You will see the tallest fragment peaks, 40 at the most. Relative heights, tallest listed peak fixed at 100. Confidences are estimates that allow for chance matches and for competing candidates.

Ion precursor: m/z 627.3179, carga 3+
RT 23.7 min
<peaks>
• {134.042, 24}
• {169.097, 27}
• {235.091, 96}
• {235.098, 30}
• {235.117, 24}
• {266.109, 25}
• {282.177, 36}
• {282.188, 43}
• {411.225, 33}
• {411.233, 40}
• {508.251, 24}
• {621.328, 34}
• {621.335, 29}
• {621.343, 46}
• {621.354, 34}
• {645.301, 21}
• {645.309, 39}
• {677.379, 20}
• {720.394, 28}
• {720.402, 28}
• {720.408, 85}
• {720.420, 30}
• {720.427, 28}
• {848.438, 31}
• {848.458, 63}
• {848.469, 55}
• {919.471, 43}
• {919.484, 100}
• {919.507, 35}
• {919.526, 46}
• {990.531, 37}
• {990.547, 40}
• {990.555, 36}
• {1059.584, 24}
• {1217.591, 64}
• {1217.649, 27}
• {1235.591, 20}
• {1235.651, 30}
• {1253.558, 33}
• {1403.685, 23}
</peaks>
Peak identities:
- 235.091: y2
- 645.309: y6
- 508.251: b5
- 621.335: b6
- 720.402: b7
- 848.458: b8
- 919.507: b9
- 990.531: b10
- 1235.651: b13
- 266.109: b3-NH3
- 1217.649: b13-H2O
- 411.225: internal PALE
Interpretation: NPAPQIVQAASSAPALETD
Chance of being right: 90%
Runners-up: none in contention
Molecular formula: C80H130N22O30 | Monoisotopic mass: 1878.9323 Da | Share of listed intensity explained: 30% | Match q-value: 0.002 | Species: Homo sapiens | Measured neutral mass: 1878.932 Da | Stretches of unproven order: N1-Q5, S11-A13, P14-E17, T18-D19

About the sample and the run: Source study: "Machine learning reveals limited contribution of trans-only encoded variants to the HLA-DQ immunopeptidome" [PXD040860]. The sample comes from Homo sapiens. Experimental condition: run type: fraction series; strain: IHW09090; material: HLA-homozygous B lymphoblastoid cells; medium: RPMI with 15% fetal bovine serum and sodium pyruvate; extract: HLA-DQ-bound peptides (SPVL3 antibody affinity eluate); fraction: RP-HPLC fraction 21. Digestion protocol: none (no protease). Acquisition instrument: TripleTOF 5600.